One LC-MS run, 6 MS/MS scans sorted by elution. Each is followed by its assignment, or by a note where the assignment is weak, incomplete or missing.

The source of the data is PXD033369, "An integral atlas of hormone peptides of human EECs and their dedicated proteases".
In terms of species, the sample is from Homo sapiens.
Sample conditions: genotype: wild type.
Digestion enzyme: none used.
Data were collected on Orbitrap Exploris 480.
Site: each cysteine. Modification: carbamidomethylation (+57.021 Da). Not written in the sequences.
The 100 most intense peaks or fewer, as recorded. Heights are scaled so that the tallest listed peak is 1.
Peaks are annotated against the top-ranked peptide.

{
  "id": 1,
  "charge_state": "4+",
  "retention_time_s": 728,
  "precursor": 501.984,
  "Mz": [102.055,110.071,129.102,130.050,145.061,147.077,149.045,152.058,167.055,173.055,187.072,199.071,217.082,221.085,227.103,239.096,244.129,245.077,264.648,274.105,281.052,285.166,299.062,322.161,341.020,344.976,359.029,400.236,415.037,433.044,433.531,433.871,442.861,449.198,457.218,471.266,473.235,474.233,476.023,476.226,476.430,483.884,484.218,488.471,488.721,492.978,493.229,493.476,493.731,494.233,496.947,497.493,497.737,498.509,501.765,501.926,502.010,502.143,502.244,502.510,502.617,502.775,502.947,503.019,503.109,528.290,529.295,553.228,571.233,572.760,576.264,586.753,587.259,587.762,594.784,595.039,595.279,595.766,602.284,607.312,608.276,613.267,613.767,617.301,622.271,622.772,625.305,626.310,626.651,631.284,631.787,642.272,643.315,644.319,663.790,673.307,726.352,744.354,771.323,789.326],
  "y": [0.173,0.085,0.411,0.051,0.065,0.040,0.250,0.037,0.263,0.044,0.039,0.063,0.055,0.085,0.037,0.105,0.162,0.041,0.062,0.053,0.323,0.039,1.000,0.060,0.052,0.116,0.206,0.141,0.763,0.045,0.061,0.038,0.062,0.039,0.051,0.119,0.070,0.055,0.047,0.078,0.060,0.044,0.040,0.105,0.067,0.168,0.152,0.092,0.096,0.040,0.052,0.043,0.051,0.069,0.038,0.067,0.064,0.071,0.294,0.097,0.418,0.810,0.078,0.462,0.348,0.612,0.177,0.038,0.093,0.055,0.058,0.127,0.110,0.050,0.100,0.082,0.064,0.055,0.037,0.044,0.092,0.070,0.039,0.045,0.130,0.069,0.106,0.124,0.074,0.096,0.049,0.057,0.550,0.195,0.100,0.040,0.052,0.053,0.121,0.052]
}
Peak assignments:
- 528.290: y5
- 643.315: y6
- 644.319: y6 13C
- 529.295: y5 13C
- 102.055: a1
- 244.129: y2
- 400.236: y3
- 622.271: b12-H2O 2+
- 586.753: b11-H2O 2+
- 771.323: b7-H2O
- 471.266: y4
- 587.259: b11-H2O 2+ 13C
- 625.305: y6-H2O
- 631.284: b12 2+
- 571.233: b5-H2O
- 622.772: b12-H2O 2+ 13C
- 264.648: y5 2+
- 322.161: y6 2+
- 642.272: b6-H2O
- 595.766: b11 2+
- 217.082: a2
- 744.354: y7
- 274.105: int(SGE)
- 789.326: b7
- 726.352: y7-H2O
- 130.050: y1-NH3
- 587.762: b11-H2O 2+ 13C2
- 631.787: b12 2+ 13C
- 245.077: b2
- 147.077: y1
- 285.166: int(GAR)
- 227.103: y2-NH3
Hits:
* EDSKEAEKSGEATDGARPQ (almost certain, 99%)
Mods: none
Molecular formula: C79H129N25O36
Matched intensity: 29%

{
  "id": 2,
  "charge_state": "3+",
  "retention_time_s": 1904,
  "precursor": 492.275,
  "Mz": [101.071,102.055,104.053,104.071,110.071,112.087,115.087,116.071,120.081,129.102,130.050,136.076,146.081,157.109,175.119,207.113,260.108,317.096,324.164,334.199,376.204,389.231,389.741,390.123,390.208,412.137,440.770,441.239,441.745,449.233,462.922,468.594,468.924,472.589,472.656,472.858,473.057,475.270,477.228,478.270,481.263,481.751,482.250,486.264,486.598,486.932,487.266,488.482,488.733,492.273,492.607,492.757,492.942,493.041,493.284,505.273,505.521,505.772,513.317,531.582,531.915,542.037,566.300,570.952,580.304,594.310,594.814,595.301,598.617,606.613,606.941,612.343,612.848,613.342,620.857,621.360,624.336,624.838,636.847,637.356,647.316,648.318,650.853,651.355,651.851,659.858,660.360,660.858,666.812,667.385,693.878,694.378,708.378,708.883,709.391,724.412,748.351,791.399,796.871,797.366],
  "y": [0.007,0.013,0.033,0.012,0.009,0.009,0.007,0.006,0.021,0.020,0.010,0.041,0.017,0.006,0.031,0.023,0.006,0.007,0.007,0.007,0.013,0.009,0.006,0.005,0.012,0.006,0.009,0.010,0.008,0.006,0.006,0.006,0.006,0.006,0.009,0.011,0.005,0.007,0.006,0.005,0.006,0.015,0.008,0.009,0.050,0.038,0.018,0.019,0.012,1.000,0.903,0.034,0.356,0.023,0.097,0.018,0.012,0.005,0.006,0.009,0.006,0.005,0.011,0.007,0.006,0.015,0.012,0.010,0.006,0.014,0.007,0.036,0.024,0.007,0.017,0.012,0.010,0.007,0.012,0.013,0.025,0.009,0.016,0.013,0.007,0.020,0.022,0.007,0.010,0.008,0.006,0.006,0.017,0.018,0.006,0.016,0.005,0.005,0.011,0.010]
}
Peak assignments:
- 492.273: p 3+
- 492.607: p 3+ 13C
- 492.942: p 3+ 13C2
- 486.598: p-NH3 3+
- 136.076: immonium Y
- 486.932: p-NH3 3+ 13C
- 175.119: y1
- 660.360: y12 2+ 13C
- 120.081: immonium F
- 659.858: y12 2+
- 487.266: p-NH3 3+ 13C2
- 724.412: y7
- 650.853: b12 2+
- 594.310: b11 2+
- 481.751: b9 2+
- 651.355: b12 2+ 13C
- 376.204: b6 2+
- 594.814: b11 2+ 13C
- 624.336: y11 2+
- 595.301: b5
- 112.087: immonium R-NH3
- 486.264: p-H2O 3+
- 482.250: b9 2+ 13C
- 667.385: y6
- 101.071: immonium Q
- 334.199: y6 2+
- 624.838: y11 2+ 13C
- 660.858: y12 2+ 13C2
- 651.851: b12 2+ 13C2
- 513.317: y4
- 157.109: y1-H2O
- 791.399: b7-NH3
Hits:
* RAYGFRGPGPQLR (almost certain, 99%)
Mods: none
Molecular formula: C66H103N23O16
Matched intensity: 76%

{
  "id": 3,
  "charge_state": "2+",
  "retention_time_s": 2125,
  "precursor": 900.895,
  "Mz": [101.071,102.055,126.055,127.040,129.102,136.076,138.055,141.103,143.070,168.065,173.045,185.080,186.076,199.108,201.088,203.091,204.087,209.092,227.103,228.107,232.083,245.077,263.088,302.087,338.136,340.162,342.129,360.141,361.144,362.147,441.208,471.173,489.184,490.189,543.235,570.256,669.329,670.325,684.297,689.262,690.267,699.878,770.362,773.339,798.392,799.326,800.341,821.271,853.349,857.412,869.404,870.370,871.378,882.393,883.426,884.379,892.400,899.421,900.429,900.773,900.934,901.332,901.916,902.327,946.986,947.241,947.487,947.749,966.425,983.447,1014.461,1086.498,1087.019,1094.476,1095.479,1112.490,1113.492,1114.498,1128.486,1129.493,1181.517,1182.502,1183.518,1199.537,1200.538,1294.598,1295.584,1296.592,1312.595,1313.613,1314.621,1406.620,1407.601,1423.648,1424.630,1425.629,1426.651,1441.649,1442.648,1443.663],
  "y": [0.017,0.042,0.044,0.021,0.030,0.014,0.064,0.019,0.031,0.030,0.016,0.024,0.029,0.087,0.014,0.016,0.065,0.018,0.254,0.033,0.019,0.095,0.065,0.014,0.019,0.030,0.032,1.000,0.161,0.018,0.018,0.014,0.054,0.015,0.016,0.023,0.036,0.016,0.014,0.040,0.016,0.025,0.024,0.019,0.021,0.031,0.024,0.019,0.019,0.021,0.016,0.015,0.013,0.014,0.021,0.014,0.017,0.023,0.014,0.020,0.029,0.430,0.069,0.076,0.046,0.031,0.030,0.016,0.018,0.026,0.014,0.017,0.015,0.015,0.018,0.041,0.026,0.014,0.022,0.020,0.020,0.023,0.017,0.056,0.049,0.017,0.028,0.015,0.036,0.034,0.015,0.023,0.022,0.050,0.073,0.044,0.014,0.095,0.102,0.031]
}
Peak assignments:
- 360.141: y3
- 227.103: int(EP)
- 361.144: y3 13C
- 1442.648: b13 13C
- 1441.649: b13
- 245.077: y2-H2O
- 199.108: int(EP-CO)
- 1424.630: b13-NH3
- 263.088: y2
- 1199.537: b11
- 489.184: y4
- 1423.648: b13-H2O
- 1200.538: b11 13C
- 1425.629: b13-NH3 13C
- 102.055: immonium E
- 669.329: b6
- 1312.595: b12
- 228.107: int(EP) 13C
- 342.129: y3-H2O
- 1443.663: b13 13C2
- 340.162: int(PNQ)
- 1295.584: b12-NH3
- 770.362: b7
- 1182.502: b11-NH3
- 570.256: int(PNQTE)
- 1128.486: b10
- 1129.493: b10 13C
- 1181.517: b11-H2O
- 362.147: y3 13C2
- 441.208: int(PNQT)
- 209.092: int(EP-H2O)
- 1294.598: b12-H2O
- 101.071: immonium Q
- 1296.592: b12-NH3 13C
- 490.189: y4 13C
- 471.173: y4-H2O
- 884.379: y8-H2O
- 684.297: int(PNQTEN)
- 882.393: b8-NH3
Hits:
* LSEPNQTENDALEPED (almost certain, 99%)
Mods: none
Molecular formula: C73H113N19O34
Matched intensity: 59%

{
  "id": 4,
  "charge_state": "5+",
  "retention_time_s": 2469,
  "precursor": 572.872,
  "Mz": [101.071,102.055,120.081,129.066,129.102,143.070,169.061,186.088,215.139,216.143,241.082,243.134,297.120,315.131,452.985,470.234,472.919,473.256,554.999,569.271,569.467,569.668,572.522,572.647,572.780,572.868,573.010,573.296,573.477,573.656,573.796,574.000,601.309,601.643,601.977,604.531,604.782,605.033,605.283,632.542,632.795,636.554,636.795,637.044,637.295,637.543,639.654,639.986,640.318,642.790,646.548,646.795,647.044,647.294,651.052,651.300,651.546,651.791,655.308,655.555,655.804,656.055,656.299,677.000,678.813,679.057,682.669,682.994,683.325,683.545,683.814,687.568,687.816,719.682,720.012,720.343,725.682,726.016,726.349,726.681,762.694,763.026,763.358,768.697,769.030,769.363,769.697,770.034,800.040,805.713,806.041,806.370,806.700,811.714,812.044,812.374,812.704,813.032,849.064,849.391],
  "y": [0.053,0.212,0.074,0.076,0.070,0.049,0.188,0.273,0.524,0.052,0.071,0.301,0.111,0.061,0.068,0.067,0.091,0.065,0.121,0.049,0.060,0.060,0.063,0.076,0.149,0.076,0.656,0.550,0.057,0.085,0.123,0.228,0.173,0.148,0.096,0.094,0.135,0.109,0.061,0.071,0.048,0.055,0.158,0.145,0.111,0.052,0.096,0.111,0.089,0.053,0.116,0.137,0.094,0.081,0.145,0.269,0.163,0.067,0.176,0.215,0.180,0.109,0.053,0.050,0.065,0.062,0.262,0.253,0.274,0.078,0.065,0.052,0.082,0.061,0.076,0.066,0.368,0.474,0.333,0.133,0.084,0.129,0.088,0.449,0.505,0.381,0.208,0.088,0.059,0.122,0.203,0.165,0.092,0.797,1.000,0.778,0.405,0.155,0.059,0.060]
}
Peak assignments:
- 812.044: y20 3+ 13C
- 811.714: y20 3+
- 812.374: y20 3+ 13C2
- 215.139: a2
- 769.030: y19 3+ 13C
- 726.016: y18 3+ 13C
- 768.697: y19 3+
- 812.704: y20 3+ 13C3
- 769.363: y19 3+ 13C2
- 725.682: y18 3+
- 726.349: y18 3+ 13C2
- 243.134: b2
- 682.669: y17 3+
- 102.055: immonium E
- 769.697: y19 3+ 13C3
- 601.309: y15 3+
- 601.643: y15 3+ 13C
- 726.681: y18 3+ 13C3
- 639.986: y16 3+ 13C
- 297.120: int(EGQ-H2O)
- 639.654: y16 3+
- 601.977: y15 3+ 13C2
- 472.919: y12 3+
- 640.318: y16 3+ 13C2
- 572.868: p 5+
- 120.081: immonium F
- 473.256: y12 3+ 13C
- 315.131: int(EGQ)
- 569.467: p-NH3 5+
- 569.668: p-NH3 5+ 13C
- 101.071: immonium Q
- 216.143: a2 13C
- 569.271: p-H2O 5+
Hits:
* LEGQEEEEDNRDSSMKLSFRARAY (almost certain, 99%)
Mods: none
Molecular formula: C118H186N36O45S
Matched intensity: 51%

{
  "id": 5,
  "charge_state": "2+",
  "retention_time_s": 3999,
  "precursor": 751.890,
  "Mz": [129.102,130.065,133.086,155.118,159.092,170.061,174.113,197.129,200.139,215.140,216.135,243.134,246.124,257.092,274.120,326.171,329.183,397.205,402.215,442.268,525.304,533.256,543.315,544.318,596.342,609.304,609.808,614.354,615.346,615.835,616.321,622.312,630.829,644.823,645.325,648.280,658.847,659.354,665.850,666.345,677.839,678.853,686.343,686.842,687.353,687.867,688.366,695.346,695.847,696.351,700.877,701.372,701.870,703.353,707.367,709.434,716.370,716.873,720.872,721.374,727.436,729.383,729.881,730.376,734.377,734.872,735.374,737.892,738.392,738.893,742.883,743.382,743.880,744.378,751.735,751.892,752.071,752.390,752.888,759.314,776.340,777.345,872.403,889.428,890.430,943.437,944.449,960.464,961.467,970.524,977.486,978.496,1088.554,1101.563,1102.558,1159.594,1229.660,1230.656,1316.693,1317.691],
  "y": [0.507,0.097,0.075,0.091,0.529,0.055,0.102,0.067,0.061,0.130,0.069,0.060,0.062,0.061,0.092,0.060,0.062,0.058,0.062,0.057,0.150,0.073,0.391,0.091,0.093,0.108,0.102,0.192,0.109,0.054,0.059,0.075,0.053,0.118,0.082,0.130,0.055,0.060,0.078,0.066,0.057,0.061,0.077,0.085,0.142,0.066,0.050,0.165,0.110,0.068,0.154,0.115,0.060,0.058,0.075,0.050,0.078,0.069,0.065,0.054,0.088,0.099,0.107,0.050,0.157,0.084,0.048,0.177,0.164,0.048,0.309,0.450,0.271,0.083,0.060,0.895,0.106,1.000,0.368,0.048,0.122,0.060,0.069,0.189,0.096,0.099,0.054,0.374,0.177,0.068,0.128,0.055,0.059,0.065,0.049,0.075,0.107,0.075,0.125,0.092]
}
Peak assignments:
- 752.390: p 2+ 13C
- 751.892: p 2+
- 743.382: p-NH3 2+
- 543.315: y6
- 960.464: b8
- 752.888: p 2+ 13C2
- 742.883: p-H2O 2+
- 743.880: p-NH3 2+ 13C
- 961.467: b8 13C
- 525.304: y6-H2O
- 648.280: b5
- 215.140: y2
- 776.340: b6
- 644.823: b12 2+
- 609.304: b11 2+
- 609.808: b11 2+ 13C
- 943.437: b8-NH3
- 544.318: y6 13C
- 727.436: y8
- 744.378: p-NH3 2+ 13C2
- 645.325: b12 2+ 13C
- 533.256: b4
- 970.524: y10
- 197.129: y2-H2O
- 1101.563: y11
- 329.183: int(TVGA)
- 402.215: b3
- 777.345: b6 13C
- 442.268: y5
- 709.434: y8-H2O
- 1102.558: y11 13C
- 759.314: b6-NH3
Hits:
* CKIMDQAITVGAPV (about even, 55%)
* CKIMDQIATVGAPV (about even, 45%)
The order of two neighbouring residues is in doubt.

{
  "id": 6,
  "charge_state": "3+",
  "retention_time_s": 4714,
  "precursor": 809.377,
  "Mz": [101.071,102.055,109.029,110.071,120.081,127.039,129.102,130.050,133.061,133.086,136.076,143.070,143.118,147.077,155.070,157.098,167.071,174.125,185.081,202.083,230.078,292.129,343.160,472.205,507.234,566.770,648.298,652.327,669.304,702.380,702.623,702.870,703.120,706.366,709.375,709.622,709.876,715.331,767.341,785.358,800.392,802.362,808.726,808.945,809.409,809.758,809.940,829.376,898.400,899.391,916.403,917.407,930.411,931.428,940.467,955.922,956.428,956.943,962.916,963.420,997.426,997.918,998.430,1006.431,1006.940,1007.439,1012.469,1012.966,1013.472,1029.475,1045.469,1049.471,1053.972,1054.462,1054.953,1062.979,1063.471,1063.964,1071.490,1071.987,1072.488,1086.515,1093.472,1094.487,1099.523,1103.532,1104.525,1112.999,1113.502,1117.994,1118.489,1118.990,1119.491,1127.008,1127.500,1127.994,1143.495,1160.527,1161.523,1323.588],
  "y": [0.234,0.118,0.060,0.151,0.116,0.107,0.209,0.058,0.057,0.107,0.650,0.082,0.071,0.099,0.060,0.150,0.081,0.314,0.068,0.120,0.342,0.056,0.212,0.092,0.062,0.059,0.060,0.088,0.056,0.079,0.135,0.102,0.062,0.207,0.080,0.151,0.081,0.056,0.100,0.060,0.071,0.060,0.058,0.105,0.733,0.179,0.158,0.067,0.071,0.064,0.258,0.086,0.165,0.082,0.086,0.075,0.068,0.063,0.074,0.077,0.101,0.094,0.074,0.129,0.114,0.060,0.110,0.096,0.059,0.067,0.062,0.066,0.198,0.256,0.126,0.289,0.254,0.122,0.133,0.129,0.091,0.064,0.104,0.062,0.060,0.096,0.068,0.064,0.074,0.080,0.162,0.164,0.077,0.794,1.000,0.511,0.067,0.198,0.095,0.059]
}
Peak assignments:
- 1127.500: b18 2+ 13C
- 1127.008: b18 2+
- 136.076: immonium Y
- 1127.994: b18 2+ 13C2
- 230.078: b2
- 174.125: y2
- 1062.979: b17 2+
- 916.403: b8
- 101.071: immonium Q
- 343.160: b3
- 1160.527: b10
- 1053.972: b17-H2O 2+
- 1118.990: b18-NH3 2+ 13C
- 1118.489: b18-NH3 2+
- 110.071: immonium H
- 1006.431: b16 2+
- 202.083: a2
- 102.055: immonium E
- 120.081: immonium F
- 1006.940: b16 2+ 13C
- 997.426: b16-H2O 2+
- 1103.532: y9
- 1161.523: b10 13C
- 472.205: b4
- 917.407: b8 13C
- 940.467: y8
- 1117.994: b18-H2O 2+
- 963.420: b15 2+ 13C
- 1119.491: b18-NH3 2+ 13C2
- 962.916: b15 2+
- 898.400: b8-H2O
- 1143.495: b10-NH3
- 829.376: b7
- 1086.515: y9-NH3
- 507.234: b9 2+
- 1007.439: b16 2+ 13C2
- 1323.588: b11
- 715.331: b6
Hits:
* NDLEDKNSPFYYDWHSLQVG-(amid) (almost certain, 99%)
Mods: amidation on the C-terminus
Molecular formula: C110H152N28O35
Matched intensity: 53%